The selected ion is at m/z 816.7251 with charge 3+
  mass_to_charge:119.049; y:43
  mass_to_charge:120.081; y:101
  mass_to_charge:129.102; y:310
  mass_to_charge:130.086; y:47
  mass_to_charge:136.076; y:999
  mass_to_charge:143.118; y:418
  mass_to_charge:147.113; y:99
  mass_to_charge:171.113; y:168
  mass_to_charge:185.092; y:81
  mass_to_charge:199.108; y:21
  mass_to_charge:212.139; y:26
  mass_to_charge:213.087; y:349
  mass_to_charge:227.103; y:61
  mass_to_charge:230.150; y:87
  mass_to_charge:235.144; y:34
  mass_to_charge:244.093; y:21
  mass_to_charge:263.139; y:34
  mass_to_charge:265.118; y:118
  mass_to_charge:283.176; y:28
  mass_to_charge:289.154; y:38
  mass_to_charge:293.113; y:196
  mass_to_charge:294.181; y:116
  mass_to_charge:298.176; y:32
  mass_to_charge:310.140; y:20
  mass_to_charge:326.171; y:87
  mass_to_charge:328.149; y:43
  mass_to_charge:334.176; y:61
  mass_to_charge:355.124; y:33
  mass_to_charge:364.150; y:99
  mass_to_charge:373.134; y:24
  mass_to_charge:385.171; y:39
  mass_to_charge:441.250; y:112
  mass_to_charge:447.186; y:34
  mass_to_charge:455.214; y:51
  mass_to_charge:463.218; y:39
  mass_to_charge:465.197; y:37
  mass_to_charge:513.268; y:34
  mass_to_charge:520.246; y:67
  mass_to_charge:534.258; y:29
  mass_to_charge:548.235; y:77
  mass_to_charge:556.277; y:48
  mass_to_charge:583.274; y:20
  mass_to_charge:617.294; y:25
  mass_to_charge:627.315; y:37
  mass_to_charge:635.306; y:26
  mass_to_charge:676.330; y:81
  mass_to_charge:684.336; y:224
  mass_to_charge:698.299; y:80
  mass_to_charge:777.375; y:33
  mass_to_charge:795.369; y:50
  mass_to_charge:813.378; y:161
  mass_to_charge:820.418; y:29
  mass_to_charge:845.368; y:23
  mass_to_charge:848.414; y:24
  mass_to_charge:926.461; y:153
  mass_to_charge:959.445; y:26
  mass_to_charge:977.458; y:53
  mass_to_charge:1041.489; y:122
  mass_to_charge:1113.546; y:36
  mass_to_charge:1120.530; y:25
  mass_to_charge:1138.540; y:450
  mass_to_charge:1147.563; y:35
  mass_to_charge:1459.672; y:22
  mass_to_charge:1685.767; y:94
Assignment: AVYEATKPETGYPDIEGADFFK - 0.99
Elemental formula: C113H162N24O37; Theoretical neutral mass: 2447.1533 Da; Share of listed intensity explained: 89%; Cleavages seen: 18 of 21; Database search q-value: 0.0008; Residues whose order the peaks leave open: A1-V2, P8-E9, T10-G11
Fragment annotation:
| m/z | ion |
|---|---|
| 120.08 | immonium F |
| 129.10 | y1-H2O |
| 130.09 | y1-NH3 |
| 136.08 | immonium Y |
| 143.12 | a2 |
| 147.11 | y1 |
| 171.11 | b2 |
| 185.09 | internal PD-CO |
| 199.11 | internal PE-CO |
| 212.14 | internal TK-H2O |
| 213.09 | internal PD |
| 227.10 | internal PE |
| 230.15 | internal TK |
| 235.14 | internal VY-CO |
| 244.09 | internal GAD |
| 263.14 | internal VY |
| 265.12 | internal YE-CO |
| 293.11 | internal YE |
| 294.18 | y2 |
| 310.14 | internal PET-H2O |
| 326.17 | internal PDI |
| 328.15 | internal PET |
| 334.18 | b3 |
| 364.15 | internal YEA |
| 373.13 | internal EGAD |
| 385.17 | internal PETG |
| 441.25 | y3 |
| 455.21 | internal PDIE |
| 463.22 | b4 |
| 465.20 | internal YEAT |
| 534.26 | b5 |
| 548.24 | internal PETGY |
| 556.28 | y4 |
| 583.27 | internal PDIEGA |
| 617.29 | b6-H2O |
| 627.32 | y5 |
| 635.31 | b6 |
| 684.34 | y6 |
| 795.37 | y7-H2O |
| 813.38 | y7 |
| 926.46 | y8 |
| 1041.49 | y9 |
| 1120.53 | y10-H2O |
| 1138.54 | y10 |
| 1147.56 | b11 |
| 1459.67 | y13 |
| 1685.77 | y15 |

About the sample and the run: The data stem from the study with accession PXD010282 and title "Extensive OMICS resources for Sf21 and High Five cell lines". Organisms in this study: Spodoptera frugiperda and Trichoplusia ni. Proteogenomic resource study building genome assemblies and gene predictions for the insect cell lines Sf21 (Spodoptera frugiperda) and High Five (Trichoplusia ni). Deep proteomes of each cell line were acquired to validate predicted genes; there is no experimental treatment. The sample: strain: Sf21; material: cells; extract: tryptic peptides, high pH reversed-phase prefractionated; method: MaxQuant Andromeda peak list, HCD FTMS. For digestion, trypsin was used. These are deconvoluted peaks, so an ion of higher charge, the precursor included, can appear at its 1+ m/z.